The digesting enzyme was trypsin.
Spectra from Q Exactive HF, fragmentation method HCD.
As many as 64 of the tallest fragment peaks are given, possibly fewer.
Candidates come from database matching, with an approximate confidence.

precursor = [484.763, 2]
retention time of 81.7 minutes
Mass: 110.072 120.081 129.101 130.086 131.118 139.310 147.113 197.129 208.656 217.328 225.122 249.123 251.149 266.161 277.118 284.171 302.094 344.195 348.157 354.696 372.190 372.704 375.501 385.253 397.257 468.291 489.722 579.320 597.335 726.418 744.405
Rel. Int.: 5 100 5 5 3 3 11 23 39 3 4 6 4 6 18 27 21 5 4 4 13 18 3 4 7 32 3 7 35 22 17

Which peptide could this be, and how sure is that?
[-17.0265]-QLFEALHK, 99%

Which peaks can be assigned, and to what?
110.072 -> imm(H); 120.081 -> imm(F); 129.101 -> y(1)-H2O; 130.086 -> y(1)-NH3; 147.113 -> y(1); 197.129 -> a(2); 225.122 -> b(2); 249.123 -> int FE-CO; 251.149 -> int LH; 266.161 -> y(2)-H2O; 277.118 -> int FE; 284.171 -> y(2); 344.195 -> a(3); 348.157 -> int FEA; 372.190 -> b(3); 372.704 -> y(6) 2+; 397.257 -> y(3); 468.291 -> y(4); 579.320 -> y(5)-H2O; 597.335 -> y(5); 744.405 -> y(6)

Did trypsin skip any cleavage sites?
No missed cleavages.

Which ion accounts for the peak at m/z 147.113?
It is y(1) at m/z 147.113: the last residue (K), charge 1+.

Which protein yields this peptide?
Bifunctional protein GlmU (glmU, A0A3S6QMT3, Liquorilactobacillus hordei), residues 180 to 187.

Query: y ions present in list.
y1, y2, y3, y4, y5 and y6.